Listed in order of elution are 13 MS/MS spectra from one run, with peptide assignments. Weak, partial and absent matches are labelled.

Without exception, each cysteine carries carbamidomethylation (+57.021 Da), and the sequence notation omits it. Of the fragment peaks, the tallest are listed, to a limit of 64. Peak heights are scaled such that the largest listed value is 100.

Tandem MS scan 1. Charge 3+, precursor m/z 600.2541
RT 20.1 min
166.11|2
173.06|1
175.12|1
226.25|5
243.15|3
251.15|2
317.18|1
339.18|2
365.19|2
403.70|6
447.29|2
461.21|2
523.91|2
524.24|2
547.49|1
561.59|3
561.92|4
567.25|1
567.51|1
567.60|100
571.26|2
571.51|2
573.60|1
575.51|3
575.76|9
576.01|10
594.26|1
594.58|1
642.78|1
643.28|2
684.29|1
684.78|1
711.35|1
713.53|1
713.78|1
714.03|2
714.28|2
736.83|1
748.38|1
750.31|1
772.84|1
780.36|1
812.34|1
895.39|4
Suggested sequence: GGPPRGEEDENYS[+79.9663]RR
Posterior probability: 75%
Competing matches: none
Assignments: 166.11 y2^2, 175.12 y1, 339.18 y5-98^2, 403.70 y6-98^2, 461.21 y7-98^2, 567.60 p-98^3, 594.26 p-18^3, 594.58 p-17^3, 643.28 y4-18, 684.29 internal PRGEED, 780.36 b8, 895.39 b9

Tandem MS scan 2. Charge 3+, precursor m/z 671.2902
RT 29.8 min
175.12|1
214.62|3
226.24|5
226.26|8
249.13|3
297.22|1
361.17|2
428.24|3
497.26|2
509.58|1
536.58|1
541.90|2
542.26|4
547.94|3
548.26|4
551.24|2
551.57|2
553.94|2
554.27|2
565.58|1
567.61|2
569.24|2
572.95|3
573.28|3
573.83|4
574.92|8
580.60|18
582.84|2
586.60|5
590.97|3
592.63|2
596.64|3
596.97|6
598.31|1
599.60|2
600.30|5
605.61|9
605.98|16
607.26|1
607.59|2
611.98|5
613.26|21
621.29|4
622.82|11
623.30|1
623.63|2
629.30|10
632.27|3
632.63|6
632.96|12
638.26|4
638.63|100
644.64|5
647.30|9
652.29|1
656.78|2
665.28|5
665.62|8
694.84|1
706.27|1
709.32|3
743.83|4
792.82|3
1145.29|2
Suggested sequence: none found

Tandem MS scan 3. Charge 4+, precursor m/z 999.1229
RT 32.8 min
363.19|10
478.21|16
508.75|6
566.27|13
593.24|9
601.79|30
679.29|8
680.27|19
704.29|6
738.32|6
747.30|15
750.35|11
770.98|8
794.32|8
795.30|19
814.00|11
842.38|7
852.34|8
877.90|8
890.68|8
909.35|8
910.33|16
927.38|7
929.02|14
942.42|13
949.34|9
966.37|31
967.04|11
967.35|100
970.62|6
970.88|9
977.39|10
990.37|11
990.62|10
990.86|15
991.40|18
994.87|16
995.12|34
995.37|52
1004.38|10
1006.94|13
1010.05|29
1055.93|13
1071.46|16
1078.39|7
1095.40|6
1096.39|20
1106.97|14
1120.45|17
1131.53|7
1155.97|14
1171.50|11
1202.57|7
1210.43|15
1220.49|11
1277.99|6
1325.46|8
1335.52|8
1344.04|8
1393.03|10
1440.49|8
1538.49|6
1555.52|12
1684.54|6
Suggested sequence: unassigned

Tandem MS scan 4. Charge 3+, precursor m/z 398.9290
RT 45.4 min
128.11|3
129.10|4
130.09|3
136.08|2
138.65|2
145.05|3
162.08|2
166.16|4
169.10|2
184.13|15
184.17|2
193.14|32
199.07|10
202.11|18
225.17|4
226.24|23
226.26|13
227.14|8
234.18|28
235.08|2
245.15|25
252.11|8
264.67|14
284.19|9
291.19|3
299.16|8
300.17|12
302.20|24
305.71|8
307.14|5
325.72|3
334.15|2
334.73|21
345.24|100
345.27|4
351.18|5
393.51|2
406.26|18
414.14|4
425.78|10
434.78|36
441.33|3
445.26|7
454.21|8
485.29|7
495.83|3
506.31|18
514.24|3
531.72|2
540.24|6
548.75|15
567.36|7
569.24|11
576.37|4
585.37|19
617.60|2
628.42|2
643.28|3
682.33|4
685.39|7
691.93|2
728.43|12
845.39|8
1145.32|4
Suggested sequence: unidentified

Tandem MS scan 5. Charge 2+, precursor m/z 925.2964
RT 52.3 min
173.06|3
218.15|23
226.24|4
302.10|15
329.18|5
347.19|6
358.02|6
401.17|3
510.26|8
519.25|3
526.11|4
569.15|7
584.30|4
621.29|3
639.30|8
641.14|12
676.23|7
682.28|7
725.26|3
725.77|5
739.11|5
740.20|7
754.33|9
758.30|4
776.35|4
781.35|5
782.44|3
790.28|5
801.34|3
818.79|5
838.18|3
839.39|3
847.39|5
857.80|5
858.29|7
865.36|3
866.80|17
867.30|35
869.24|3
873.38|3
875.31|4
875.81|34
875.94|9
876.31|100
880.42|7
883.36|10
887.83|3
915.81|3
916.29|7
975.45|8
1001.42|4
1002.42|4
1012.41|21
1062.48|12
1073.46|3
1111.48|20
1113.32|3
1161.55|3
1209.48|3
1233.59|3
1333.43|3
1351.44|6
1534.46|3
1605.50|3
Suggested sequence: no reliable match

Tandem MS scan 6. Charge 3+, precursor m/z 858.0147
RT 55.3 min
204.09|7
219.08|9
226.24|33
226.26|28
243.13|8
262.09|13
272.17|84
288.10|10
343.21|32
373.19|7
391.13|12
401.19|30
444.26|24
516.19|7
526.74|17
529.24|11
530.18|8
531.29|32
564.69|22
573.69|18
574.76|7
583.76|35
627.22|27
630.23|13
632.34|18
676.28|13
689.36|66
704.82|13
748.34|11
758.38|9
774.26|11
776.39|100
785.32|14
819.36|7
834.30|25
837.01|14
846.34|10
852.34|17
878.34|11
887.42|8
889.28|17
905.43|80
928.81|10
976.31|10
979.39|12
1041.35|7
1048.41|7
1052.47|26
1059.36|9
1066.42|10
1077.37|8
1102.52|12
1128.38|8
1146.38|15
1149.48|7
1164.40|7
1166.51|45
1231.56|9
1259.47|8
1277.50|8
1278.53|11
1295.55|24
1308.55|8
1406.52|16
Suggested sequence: GEYS[+79.9663]GVKTTEDSGEM[+15.9949]EVEMGNVK
Posterior probability: 20%
Competing matches: GEYSGVKTTEDS[+79.9663]GEM[+15.9949]EVEMGNVK (prob. 10%); GEYSGVKT[+79.9663]TEDSGEM[+15.9949]EVEMGNVK (prob. 5%)
Same sequence; the site is what is uncertain.
Assignments (top candidate): 526.74 y9^2, 758.38 y7-18, 776.39 y7, 785.32 y14^2, 834.30 b15^2, 852.34 p-17^3, 887.42 y8-18, 905.43 y8, 1052.47 y9

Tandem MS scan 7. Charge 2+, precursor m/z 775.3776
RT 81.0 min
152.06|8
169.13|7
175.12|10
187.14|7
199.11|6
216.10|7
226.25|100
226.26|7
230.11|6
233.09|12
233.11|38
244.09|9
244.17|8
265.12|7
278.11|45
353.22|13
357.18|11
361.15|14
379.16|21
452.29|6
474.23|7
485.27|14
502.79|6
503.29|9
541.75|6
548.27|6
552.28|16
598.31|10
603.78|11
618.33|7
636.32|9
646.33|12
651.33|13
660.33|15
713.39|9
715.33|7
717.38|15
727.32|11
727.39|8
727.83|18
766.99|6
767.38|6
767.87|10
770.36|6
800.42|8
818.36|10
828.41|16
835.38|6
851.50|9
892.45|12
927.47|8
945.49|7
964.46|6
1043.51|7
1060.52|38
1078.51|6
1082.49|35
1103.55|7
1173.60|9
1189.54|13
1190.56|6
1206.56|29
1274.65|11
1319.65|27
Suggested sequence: none found

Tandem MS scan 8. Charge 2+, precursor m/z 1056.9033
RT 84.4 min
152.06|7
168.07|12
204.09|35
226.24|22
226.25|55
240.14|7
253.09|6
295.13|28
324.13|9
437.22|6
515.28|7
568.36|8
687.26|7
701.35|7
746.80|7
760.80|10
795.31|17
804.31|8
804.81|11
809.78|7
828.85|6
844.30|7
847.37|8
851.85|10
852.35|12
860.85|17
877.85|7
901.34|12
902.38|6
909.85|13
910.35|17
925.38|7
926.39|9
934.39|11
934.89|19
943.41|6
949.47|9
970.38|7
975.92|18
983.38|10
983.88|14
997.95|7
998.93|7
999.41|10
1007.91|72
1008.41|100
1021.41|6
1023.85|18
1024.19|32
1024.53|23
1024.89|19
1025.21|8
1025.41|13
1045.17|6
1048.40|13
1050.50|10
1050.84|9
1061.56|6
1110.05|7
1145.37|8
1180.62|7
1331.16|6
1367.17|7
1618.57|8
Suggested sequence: unidentified

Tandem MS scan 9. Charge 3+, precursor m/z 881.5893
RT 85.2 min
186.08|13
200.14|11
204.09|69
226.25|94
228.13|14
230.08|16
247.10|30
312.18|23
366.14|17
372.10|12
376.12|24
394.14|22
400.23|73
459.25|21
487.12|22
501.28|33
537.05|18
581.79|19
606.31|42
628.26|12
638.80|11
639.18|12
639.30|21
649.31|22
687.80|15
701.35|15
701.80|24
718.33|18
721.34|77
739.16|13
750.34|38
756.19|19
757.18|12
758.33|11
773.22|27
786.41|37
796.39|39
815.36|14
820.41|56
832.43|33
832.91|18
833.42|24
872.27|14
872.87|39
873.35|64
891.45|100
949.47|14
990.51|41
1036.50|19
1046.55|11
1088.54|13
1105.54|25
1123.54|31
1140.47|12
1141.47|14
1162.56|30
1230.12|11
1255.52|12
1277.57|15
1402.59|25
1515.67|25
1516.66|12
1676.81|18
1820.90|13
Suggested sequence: none found

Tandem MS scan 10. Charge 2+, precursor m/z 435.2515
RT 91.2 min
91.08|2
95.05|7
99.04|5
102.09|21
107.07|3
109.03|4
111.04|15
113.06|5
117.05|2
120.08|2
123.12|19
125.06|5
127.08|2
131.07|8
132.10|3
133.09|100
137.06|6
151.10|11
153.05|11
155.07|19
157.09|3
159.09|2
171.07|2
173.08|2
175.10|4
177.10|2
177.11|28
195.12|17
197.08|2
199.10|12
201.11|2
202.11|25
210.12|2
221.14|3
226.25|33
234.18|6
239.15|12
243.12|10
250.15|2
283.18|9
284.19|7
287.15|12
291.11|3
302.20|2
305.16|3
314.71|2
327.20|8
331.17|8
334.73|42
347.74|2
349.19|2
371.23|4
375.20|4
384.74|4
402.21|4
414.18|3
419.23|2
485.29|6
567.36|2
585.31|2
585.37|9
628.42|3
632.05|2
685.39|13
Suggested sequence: unknown

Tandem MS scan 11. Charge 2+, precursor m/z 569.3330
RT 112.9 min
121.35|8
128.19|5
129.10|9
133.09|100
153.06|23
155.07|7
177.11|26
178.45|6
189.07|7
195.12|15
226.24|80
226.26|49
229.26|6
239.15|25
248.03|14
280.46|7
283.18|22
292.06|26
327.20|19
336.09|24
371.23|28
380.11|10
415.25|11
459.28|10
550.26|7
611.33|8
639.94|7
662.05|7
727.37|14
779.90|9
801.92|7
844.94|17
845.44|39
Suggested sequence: unassigned

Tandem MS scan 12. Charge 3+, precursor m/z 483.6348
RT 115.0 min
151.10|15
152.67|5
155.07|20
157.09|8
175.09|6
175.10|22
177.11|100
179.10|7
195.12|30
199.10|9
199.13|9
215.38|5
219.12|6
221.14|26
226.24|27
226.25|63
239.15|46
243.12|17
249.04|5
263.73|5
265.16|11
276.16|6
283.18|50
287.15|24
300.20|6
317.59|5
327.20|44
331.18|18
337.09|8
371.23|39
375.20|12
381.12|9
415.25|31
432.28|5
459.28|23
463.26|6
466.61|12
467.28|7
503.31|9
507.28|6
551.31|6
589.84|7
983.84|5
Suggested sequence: unassigned

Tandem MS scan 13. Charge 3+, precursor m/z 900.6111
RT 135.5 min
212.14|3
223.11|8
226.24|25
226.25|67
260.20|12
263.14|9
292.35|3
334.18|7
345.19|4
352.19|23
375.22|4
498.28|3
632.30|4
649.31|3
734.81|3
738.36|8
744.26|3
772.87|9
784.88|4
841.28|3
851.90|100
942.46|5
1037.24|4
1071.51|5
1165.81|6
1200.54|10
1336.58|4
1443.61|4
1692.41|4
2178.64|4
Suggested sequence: no peptide assigned

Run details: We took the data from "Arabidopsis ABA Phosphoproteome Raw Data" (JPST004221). The sample derives from Arabidopsis thaliana. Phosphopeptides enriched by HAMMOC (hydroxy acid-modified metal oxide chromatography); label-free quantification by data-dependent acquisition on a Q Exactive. The sample: strain: Col-0; genotype: wild type; material: root; treatment: abscisic acid (ABA); dose: 50 µM; time: 0 min; extract: phosphopeptide enrichment (HAMMOC). The protease here was trypsin. For these measurements the instrument was Q Exactive and fragmentation was done by HCD.